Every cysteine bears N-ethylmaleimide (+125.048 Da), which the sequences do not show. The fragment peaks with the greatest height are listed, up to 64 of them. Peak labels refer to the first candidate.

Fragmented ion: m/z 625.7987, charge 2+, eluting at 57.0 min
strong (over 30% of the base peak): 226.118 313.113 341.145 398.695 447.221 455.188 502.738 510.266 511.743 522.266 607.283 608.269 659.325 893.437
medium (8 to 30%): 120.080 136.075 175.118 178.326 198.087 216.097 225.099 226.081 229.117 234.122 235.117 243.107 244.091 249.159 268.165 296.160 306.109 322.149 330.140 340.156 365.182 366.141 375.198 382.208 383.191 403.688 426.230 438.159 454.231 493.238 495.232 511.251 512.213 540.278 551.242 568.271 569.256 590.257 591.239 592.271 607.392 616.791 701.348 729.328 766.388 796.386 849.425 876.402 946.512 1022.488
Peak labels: y1 +R at 175.12, y3 +AE at 375.20, y4 +F at 522.27, y5 +H at 659.33, y6 +H at 796.39, y6^2 at 398.70, y7 +P at 893.44, y7^2 at 447.22, y8^2 +E at 511.74, y9^2 +D at 569.26, b2 +LD at 229.12, b5 +EPH at 592.27, b6 +H at 729.33, b7 +F at 876.40, y8-H2O^2 at 502.74, precursor-H2O^2 at 616.79, internal PH at 235.12, imm. F at 120.08
Possible sequences:
1. LDEPHHFAER (very high, 99%)
Modified residues: none
Molecular formula: C55H79N17O17
Theoretical neutral mass: 1249.5840 Da
Mass error: -0.9 ppm
Backbone bonds with an ion: 8 of 9
Observed mass: 1249.583 Da
Specificity: one end was not made by the enzyme
Residues the ladder does not order: A8-E9

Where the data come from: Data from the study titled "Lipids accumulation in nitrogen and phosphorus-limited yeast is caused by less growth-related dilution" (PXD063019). Organisms in this study: Yarrowia lipolytica and Rhodotorula toruloides. The peptides result from digestion with trypsin. How were the ions fragmented? By HCD.